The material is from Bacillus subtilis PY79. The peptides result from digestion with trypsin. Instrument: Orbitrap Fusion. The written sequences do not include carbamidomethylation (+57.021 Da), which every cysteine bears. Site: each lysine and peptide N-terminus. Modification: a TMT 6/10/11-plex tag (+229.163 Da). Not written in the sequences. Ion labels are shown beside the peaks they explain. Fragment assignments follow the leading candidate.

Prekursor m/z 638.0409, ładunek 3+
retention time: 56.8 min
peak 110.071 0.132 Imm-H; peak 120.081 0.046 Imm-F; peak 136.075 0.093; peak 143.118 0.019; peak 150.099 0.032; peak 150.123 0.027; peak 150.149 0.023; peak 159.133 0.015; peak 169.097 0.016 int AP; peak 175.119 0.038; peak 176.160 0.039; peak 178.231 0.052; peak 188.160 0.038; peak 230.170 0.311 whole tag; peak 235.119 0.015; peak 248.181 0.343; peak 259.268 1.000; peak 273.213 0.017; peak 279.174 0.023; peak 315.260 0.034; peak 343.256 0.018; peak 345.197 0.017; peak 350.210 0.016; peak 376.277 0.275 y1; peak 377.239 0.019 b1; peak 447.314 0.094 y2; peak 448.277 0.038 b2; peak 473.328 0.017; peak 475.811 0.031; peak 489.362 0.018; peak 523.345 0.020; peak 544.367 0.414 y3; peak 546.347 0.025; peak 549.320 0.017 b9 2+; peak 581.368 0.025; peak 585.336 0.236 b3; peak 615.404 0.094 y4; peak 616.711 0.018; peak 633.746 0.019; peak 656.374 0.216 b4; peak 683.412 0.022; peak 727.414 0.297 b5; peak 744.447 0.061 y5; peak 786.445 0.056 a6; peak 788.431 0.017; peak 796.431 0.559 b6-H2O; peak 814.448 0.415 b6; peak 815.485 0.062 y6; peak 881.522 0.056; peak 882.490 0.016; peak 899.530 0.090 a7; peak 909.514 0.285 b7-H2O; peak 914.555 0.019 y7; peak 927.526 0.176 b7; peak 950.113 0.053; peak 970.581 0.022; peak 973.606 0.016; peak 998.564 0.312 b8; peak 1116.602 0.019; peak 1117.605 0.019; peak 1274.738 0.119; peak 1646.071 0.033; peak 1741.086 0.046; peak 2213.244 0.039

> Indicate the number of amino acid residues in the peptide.
Residues: 15.

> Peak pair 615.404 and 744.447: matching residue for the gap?
Subtraction gives 129.043, which matches the residue mass of glutamate (E) (129.043).

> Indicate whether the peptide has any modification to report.
Negative.

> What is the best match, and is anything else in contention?
FAHAASLAVAEAPAK (confident, 99%)